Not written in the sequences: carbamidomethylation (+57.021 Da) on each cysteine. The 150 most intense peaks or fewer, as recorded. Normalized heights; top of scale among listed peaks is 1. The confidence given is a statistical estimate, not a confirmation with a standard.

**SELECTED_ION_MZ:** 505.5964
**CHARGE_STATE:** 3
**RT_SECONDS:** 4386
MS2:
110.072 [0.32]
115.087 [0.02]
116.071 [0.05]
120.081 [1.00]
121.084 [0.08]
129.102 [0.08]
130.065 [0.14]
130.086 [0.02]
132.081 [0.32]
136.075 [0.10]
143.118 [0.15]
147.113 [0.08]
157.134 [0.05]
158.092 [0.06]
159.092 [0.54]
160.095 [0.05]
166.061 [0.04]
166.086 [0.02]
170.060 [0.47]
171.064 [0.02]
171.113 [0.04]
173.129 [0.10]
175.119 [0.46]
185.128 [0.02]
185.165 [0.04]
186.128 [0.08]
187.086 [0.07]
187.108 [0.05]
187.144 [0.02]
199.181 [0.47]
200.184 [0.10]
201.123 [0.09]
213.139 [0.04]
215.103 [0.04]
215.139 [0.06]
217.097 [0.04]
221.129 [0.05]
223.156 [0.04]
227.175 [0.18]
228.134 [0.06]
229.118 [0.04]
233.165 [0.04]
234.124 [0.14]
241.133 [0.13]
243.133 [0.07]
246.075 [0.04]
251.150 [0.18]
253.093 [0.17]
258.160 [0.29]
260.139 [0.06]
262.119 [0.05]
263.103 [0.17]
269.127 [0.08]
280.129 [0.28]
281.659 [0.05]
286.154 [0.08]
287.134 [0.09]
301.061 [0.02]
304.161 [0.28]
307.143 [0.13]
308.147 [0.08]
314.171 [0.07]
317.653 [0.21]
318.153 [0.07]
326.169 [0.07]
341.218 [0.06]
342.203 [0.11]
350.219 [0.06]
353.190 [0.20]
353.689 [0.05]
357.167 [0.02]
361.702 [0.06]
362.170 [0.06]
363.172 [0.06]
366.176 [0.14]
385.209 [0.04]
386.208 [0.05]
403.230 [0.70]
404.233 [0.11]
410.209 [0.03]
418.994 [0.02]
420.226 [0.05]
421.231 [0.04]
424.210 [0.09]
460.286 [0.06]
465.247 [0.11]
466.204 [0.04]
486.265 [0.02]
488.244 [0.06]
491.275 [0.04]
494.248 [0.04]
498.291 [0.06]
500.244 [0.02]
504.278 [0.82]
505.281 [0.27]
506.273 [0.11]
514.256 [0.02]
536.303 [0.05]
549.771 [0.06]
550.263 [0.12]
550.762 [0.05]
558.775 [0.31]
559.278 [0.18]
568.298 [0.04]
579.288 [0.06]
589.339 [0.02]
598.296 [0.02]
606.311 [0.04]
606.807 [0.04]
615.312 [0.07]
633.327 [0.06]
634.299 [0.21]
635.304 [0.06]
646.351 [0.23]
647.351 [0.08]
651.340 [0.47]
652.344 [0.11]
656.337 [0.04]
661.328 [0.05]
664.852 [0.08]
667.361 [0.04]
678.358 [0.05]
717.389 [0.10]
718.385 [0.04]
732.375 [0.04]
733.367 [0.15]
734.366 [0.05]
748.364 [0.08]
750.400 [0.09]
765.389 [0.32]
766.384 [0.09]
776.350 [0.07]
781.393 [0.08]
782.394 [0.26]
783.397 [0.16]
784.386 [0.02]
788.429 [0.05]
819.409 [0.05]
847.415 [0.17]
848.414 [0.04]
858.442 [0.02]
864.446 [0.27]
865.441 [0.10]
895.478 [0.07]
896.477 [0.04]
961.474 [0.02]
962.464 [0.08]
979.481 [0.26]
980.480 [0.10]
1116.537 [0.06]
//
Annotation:
- 175.119: y1
- 304.161: y2
- 403.230: y3
- 651.340: y5
- 765.389: y6
- 979.481: y8
- 1116.537: y9
- 558.775: y9++
- 615.312: y10++
- 664.852: y11++
- 286.154: b2
- 536.303: b4
- 326.169: b5++
- 750.400: b6
- 864.446: b7
- 606.311: b10++
- 158.092: y1-NH3
- 287.134: y2-NH3
- 386.208: y3-NH3
- 486.265: y4-H2O
- 633.327: y5-H2O
- 748.364: y6-NH3
- 961.474: y8-H2O
- 962.464: y8-NH3
- 549.771: y9-H2O++
- 550.263: y9-NH3++
- 606.807: y10-NH3++
- 656.337: y11-NH3++
- 732.375: b6-H2O
- 847.415: b7-NH3
- 424.210: b7-NH3++
- 258.160: a2
- 173.129: int(TV-CO)
- 187.108: int(DV-CO)
- 201.123: int(TV)
- 215.103: int(DV)
- 223.156: int(LH-CO)
- 229.118: int(VE)
- 234.124: int(NF-CO)
- 251.150: int(LH)
- 253.093: int(HD)
- 262.119: int(NF)
- 350.219: int(VLH)
- 366.176: int(LHD)
- 465.247: int(VLHD)
- 466.204: int(HDVN)
- 110.072: imm(H)
- 120.081: imm(F)
- 159.092: imm(W)
- 121.084: imm(F) isotope
- 160.095: imm(W) isotope
- 404.233: y3 isotope
- 550.762: y9-NH3++ isotope
- 559.278: y9++ isotope
- 652.344: y5 isotope
- 848.414: b7-NH3 isotope
- 980.480: y8 isotope
Top candidate: WVLHDVNFTVER (near certain, 99%)
Monoisotopic mass: 1513.7678 Da | Error: -0.3 ppm | Explained intensity: 50%

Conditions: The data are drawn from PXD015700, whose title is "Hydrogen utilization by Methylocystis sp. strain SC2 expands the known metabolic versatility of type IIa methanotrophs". The sample is from Methylocystis hydrogenophila. Sample details: strain: SC2; material: cells. Proteins were digested with trypsin. Tandem mass spectra were obtained on Q Exactive.